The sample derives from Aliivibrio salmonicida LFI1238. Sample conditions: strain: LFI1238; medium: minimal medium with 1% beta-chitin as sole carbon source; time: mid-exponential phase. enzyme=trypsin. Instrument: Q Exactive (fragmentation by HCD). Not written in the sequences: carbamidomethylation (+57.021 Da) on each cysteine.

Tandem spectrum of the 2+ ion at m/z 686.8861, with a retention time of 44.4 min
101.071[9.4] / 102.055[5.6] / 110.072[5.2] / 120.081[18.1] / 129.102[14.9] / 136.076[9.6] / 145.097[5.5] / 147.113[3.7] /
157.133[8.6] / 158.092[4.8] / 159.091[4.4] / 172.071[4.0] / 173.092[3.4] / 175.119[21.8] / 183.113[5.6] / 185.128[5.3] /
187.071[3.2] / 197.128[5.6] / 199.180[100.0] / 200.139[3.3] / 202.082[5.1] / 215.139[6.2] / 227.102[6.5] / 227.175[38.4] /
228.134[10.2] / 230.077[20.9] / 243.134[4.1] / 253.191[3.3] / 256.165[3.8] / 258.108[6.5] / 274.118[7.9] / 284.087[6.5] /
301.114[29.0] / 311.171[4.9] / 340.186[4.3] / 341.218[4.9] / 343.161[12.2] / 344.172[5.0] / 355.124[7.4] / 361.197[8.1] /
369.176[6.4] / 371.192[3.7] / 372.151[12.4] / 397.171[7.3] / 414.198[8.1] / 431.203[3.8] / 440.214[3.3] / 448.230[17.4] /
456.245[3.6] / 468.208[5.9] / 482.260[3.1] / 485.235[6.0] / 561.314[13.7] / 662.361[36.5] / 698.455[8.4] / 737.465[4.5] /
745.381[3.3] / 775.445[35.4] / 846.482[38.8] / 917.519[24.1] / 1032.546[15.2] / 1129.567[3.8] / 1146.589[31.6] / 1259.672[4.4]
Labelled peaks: y1 (175.119); y2 (361.197); y3 (448.230); y4 (561.314); y5 (662.361); y6 (775.445); y7 (846.482); y8 (917.519); y9 (1032.546); y10 (1146.589); y11 (1259.672); b2 (227.175); b3 (341.218); b4 (456.245); y1-NH3 (158.092); y2-NH3 (344.172); y3-NH3 (431.203); y10-NH3 (1129.567); a2 (199.180); int(AL-CO) (157.133); int(AL) (185.128); int(DA) (187.071); int(LT-H2O) (197.128); int(LN-CO) (200.139); int(ND-CO) (202.082); int(LT) (215.139); int(LN) (228.134); int(ND) (230.077); int(AAL) (256.165); int(DAA) (258.108); int(SW) (274.118); int(NDA) (301.114); int(LND) (343.161); int(DAAL) (371.192); int(NDAA) (372.151); int(LNDA) (414.198); imm W (159.091)
Sequence: ILNDAALTLSWR (secure, 99%)
PTMs: none
Chemical formula: C62H101N17O18
Theoretical neutral mass: 1371.7510 Da
Error: +4.8 ppm
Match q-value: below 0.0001
From protein: Amino acid biosynthesis aminotransferase (VSAL_II0789, B6ES58)
Location: 294-305
Organism: Aliivibrio salmonicida
Observed mass: 1371.758 Da